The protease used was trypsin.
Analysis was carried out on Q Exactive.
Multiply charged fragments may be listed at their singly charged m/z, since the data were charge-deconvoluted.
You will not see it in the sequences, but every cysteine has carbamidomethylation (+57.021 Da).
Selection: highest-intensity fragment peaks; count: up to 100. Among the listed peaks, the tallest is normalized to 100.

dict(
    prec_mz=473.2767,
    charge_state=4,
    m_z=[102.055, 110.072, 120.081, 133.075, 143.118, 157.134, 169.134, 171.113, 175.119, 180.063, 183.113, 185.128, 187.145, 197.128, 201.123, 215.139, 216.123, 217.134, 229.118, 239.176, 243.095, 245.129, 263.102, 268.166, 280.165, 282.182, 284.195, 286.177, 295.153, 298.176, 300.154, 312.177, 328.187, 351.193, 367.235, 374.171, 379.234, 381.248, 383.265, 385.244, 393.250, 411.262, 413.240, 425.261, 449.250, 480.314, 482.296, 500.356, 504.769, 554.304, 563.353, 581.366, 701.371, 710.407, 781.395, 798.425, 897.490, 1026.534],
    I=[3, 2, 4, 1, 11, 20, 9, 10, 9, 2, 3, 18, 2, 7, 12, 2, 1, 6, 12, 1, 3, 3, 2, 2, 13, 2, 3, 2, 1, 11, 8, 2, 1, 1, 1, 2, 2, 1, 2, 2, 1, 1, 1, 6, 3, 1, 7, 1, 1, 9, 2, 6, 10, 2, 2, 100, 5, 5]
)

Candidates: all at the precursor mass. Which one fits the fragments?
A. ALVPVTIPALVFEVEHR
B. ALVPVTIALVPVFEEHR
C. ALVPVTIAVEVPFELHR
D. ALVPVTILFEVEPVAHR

C, sequence ALVPVTIAVEVPFELHR.

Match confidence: 99%
Annotation: 102.055 [immonium E]; 110.072 [immonium H]; 120.081 [immonium F]; 143.118 [internal AV-CO]; 157.134 [a2]; 169.134 [internal VP-CO]; 171.113 [internal AV]; 175.119 [y1]; 183.113 [internal VT-H2O]; 185.128 [b2]; 187.145 [internal TI-CO]; 197.128 [internal VP]; 201.123 [internal VT]; 215.139 [internal TI]; 217.134 [internal PF-CO]; 229.118 [internal VE]; 245.129 [internal PF]; 268.166 [internal TIA-H2O]; 280.165 [internal PVT-H2O]; 284.195 [b3]; 286.177 [internal TIA]; 295.153 [y2-NH3]; 298.176 [internal PVT]; 300.154 [internal AVE]; 312.177 [y2]; 328.187 [internal VEV]; 351.193 [y5++]; 374.171 [internal PFE]; 381.248 [b4]; 385.244 [internal VTIA]; 411.262 [internal PVTI]; 413.240 [internal IAVE]; 425.261 [y3]; 449.250 [y7++]; 480.314 [b5]; 482.296 [internal PVTIA]; 504.769 [y8-H2O++]; 554.304 [y4]; 563.353 [b6-H2O]; 581.366 [b6]; 701.371 [y5]; 781.395 [y6-NH3]; 798.425 [y6]; 897.490 [y7]; 1026.534 [y8]